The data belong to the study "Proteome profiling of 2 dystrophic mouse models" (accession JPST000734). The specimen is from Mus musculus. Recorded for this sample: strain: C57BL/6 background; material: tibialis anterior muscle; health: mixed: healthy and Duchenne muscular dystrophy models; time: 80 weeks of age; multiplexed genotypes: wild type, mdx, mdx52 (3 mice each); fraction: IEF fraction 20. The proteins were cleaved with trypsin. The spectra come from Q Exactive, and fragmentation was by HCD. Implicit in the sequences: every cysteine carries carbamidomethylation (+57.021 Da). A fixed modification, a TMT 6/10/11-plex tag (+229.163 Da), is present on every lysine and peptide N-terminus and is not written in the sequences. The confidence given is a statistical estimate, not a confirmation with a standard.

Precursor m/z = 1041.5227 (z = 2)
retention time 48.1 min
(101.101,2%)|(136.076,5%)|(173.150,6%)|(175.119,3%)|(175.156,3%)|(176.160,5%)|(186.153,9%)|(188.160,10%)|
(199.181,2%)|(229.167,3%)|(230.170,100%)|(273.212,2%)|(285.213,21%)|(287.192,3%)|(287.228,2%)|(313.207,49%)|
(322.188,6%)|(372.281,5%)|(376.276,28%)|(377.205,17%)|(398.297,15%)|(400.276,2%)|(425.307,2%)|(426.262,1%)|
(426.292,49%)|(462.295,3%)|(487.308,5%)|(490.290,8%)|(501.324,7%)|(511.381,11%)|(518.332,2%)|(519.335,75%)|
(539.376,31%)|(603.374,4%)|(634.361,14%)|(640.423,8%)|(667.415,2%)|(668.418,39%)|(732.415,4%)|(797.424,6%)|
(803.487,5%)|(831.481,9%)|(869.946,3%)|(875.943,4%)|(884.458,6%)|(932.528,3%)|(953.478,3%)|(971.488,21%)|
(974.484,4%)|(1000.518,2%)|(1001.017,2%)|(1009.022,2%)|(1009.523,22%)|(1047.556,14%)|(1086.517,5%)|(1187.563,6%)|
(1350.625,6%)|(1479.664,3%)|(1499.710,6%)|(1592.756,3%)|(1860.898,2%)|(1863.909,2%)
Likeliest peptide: M[+15.9949]LLEYTDSSYDE[+14.0157]K, 90%
Molecular formula: C86[13C]8H146N16[15N]2O32S; Mass error: +1.4 ppm; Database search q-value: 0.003; Source protein: Glutathione S-transferase Mu 1 (Gstm1, P10649)
Ion assignments: Y immonium 136.076 | cleaved tag 230.170 | y1 376.276 | b1 377.205 | b2-CH4SO 426.292 | a2 462.295 | b2 490.290 | y2-H2O 501.324 | y2 519.335 | b3-CH4SO 539.376 | b3 603.374 | y3 634.361 | b4-CH4SO 668.418 | b4 732.415 | y4 797.424 | b5-CH4SO 831.481 | y5 884.458 | b6-CH4SO 932.528 | y6-H2O 953.478 | y6 971.488 | precursor-CH4SO(2+) 1009.523 | b7-CH4SO 1047.556 | y7 1086.517 | y8 1187.563 | y9 1350.625 | y10 1479.664 | b11-CH4SO 1499.710 | y11 1592.756